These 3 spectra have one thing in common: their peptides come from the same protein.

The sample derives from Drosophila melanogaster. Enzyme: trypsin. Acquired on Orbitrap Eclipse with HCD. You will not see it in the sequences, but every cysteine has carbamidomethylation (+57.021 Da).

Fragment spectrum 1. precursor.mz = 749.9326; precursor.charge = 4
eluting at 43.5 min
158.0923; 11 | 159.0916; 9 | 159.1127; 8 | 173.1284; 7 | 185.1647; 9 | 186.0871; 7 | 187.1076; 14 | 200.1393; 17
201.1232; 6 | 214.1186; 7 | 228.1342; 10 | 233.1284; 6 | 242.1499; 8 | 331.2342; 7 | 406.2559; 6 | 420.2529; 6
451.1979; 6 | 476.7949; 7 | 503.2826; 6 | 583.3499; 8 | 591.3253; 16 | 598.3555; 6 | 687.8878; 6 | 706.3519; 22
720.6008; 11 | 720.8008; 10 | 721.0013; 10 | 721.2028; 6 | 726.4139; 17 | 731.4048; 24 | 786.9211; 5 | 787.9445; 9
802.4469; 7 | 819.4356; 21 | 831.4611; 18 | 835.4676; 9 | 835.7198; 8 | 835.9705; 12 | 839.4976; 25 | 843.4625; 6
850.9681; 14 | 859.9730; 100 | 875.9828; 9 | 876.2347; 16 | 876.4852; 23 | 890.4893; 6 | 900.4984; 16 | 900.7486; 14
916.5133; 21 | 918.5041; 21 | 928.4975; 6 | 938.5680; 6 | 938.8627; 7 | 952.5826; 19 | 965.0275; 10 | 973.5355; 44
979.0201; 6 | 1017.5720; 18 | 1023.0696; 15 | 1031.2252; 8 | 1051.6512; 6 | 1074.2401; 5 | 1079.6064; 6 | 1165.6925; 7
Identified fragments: 331.2342 y3 +LAK | 503.2826 y5 +GD | 890.4893 y9 | 687.8878 y14^2 | 731.4048 y15^2 +S | 787.9445 y16^2 +L | 831.4611 y17^2 +S | 859.9730 y18^2 +G | 916.5133 y19^2 +I | 973.5355 y20^2 +N | 1023.0696 y21^2 +V | 1079.6064 y22^2 +L | 242.1499 b2 +LQ | 726.4139 b6 | 839.4976 b7 +L | 420.2529 b7^2 | 952.5826 b8 +L | 476.7949 b8^2 | 1051.6512 b9 +V | 1165.6925 b10 +N | 583.3499 b10^2 | 200.1393 y2-H2O | 201.1232 y2-NH3 | 850.9681 y18-H2O^2 | 965.0275 y20-NH3^2 | 214.1186 internal VN | 228.1342 internal NI
Ranked matches: {"LQKNEILLVNIGSLSTGGRISATKGDLAK": 0.99}

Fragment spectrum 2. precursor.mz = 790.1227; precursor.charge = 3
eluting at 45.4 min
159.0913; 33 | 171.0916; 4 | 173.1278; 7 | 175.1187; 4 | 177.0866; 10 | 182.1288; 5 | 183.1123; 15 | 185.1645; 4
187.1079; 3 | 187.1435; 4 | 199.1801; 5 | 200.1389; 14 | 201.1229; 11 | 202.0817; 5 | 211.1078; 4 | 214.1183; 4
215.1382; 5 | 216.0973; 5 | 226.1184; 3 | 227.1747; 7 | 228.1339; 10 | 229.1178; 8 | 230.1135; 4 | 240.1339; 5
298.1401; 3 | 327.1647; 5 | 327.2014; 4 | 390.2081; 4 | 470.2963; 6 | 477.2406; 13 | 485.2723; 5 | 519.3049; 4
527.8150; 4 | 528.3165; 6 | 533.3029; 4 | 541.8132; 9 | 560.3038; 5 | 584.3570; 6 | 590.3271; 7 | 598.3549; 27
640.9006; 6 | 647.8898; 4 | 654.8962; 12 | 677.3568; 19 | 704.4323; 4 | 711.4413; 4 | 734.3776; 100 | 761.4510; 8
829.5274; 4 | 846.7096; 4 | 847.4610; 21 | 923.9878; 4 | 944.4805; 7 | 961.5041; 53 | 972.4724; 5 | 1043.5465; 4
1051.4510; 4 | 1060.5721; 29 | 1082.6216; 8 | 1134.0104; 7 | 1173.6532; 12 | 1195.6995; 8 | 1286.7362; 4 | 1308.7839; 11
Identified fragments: 175.1187 y1 +R | 390.2081 y4 +TGG | 477.2406 y5 +S | 590.3271 y6 +L | 677.3568 y7 +S | 734.3776 y8 +G | 847.4610 y9 +I | 961.5041 y10 +N | 1060.5721 y11 +V | 1173.6532 y12 +L | 1286.7362 y13 +L | 229.1178 b2 +VE | 470.2963 b4 +KL | 598.3549 b5 +Q | 485.2723 b8^2 +KNE | 1082.6216 b9 +I | 541.8132 b9^2 | 1195.6995 b10 +L | 1308.7839 b11 +L | 654.8962 b11^2 | 704.4323 b12^2 +V | 761.4510 b13^2 +N | 944.4805 y10-NH3 | 1043.5465 y11-NH3 | 211.1078 b2-H2O | 533.3029 b9-NH3^2 | 201.1229 a2 | 199.1801 internal IL-CO | 200.1389 internal NI-CO | 214.1183 internal VN | 216.0973 internal TGG | 227.1747 internal IL | 228.1339 internal NI | 327.2014 internal LVN
Ranked matches: {"VEKLQKNEILLVNIGSLSTGGR": 0.99}

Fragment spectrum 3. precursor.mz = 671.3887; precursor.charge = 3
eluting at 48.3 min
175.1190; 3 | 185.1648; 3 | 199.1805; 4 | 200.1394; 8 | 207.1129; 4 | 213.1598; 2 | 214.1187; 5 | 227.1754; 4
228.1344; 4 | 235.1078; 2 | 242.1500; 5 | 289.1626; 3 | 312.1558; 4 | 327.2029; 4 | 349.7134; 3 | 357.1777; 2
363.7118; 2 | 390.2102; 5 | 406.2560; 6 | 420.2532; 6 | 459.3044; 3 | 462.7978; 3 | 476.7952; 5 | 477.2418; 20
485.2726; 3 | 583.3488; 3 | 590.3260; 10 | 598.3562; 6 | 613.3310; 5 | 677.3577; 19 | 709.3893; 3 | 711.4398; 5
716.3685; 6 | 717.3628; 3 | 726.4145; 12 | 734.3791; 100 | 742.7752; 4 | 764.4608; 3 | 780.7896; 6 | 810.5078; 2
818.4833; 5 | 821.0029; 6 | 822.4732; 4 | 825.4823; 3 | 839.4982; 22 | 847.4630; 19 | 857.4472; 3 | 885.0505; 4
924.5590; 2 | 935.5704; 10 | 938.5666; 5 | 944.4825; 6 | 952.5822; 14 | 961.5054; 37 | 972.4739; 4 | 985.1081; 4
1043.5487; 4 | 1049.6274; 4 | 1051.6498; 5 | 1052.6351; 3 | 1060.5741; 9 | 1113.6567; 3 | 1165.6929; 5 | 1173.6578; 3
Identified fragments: 175.1190 y1 +R | 289.1626 y3 +GG | 390.2102 y4 +T | 477.2418 y5 +S | 590.3260 y6 +L | 677.3577 y7 +S | 734.3791 y8 +G | 847.4630 y9 +I | 961.5054 y10 +N | 1060.5741 y11 +V | 1173.6578 y12 +L | 242.1500 b2 +LQ | 613.3310 b5 +KNE | 726.4145 b6 +I | 363.7118 b6^2 | 839.4982 b7 +L | 420.2532 b7^2 | 952.5822 b8 +L | 476.7952 b8^2 | 1051.6498 b9 +V | 1165.6929 b10 +N | 583.3488 b10^2 | 716.3685 y8-H2O | 944.4825 y10-NH3 | 1043.5487 y11-NH3 | 709.3893 b6-NH3 | 822.4732 b7-NH3 | 185.1648 internal LV-CO | 199.1805 internal IL-CO | 200.1394 internal NI-CO | 213.1598 internal LV | 214.1187 internal VN | 227.1754 internal IL | 228.1344 internal NI | 327.2029 internal LVN | 357.1777 internal NEI | 485.2726 internal KNEI
Ranked matches: {"LQKNEILLVNIGSLSTGGR": 0.99}

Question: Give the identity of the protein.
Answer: Eukaryotic translation initiation factor 2 subunit 3 (eIF2gamma, Q24208).

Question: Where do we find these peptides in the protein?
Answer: VEKLQKNEILLVNIGSLSTGGR (394-415), LQKNEILLVNIGSLSTGGR (397-415), LQKNEILLVNIGSLSTGGRISATKGDLAK (397-425).

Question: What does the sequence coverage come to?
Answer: covered=32; length=475 residues; coverage=7%